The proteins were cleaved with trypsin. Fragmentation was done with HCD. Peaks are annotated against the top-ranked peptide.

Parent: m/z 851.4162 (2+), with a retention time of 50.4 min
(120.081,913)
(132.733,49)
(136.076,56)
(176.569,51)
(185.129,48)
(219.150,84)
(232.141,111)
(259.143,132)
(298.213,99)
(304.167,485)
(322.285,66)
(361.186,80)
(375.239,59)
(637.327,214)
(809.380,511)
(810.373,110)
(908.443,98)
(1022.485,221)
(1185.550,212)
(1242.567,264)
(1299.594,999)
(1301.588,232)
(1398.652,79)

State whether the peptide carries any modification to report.
Negative.

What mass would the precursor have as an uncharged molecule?
A neutral mass of 1700.818 Da follows from (m/z − 1.00728) × 2.

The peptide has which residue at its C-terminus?
Arginine, i.e. R.

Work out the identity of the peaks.
232.141 = y2 +GR | 637.327 = y5 +EYL | 809.380 = y7 +GD | 908.443 = y8 +V | 1022.485 = y9 +N | 1185.550 = y10 +Y | 1242.567 = y11 +G | 1299.594 = y12 +G | 1398.652 = y13 +V | 304.167 = b3 +VGF | 361.186 = int GFVG | 120.081 = imm. F | 136.076 = imm. Y

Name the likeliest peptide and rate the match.
VGFVGGYNVGDEYLGR [99%]

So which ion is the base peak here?
That's y12 at m/z 1299.594, in other words the last 12 residues (GGYNVGDEYLGR), charge 1+.

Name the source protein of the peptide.
Cardiolipin synthase (cls1, Q180Q2), residues 238 to 253.

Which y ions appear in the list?
y2, y5, y7, y8, y9, y10, y11, y12 and y13.

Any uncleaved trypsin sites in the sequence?
Zero missed sites.